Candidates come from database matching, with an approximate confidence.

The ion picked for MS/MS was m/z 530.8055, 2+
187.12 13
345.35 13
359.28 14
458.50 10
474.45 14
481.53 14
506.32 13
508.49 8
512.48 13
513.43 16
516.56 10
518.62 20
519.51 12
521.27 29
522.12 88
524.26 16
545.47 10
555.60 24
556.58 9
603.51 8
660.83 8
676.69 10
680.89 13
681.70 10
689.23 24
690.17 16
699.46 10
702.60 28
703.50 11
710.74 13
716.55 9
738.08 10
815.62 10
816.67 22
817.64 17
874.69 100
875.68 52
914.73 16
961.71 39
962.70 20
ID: VSGDFPIVVK
Conf.: 99%
Modified residues: none
Monoisotopic mass: 1059.5964 Da
Precursor error: +0.0 ppm
Matched intensity: 64%
Backbone bonds with an ion: 9 of 9
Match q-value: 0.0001
Order not fixed by the main ion series: none
Matched peaks:
187.12 13 b2
345.35 13 y3
359.28 14 b4
458.50 10 y4
474.45 14 n/a
481.53 14 y9^2
506.32 13 b5
508.49 8 n/a
512.48 13 n/a
513.43 16 n/a
516.56 10 n/a
518.62 20 n/a
519.51 12 n/a
521.27 29 n/a
522.12 88 prec-H2O^2
524.26 16 n/a
545.47 10 n/a
555.60 24 y5
556.58 9 y5 M+1
603.51 8 b6
660.83 8 n/a
676.69 10 n/a
680.89 13 n/a
681.70 10 n/a
689.23 24 n/a
690.17 16 n/a
699.46 10 n/a
702.60 28 y6
703.50 11 y6 M+1
710.74 13 n/a
716.55 9 b7
738.08 10 n/a
815.62 10 b8
816.67 22 n/a
817.64 17 y7
874.69 100 y8
875.68 52 y8 M+1
914.73 16 b9
961.71 39 y9
962.70 20 y9 M+1

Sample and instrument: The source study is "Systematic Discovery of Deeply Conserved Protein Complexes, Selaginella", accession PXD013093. This one is from Selaginella moellendorffii. Experimental condition: run type: fraction series; material: green tissue; extract: native protein extract, size exclusion chromatography; fraction: SEC fraction 20. Digestion protease: trypsin. Acquired on Orbitrap Fusion Lumos. Fragment m/z values are accurate only to about 0.5.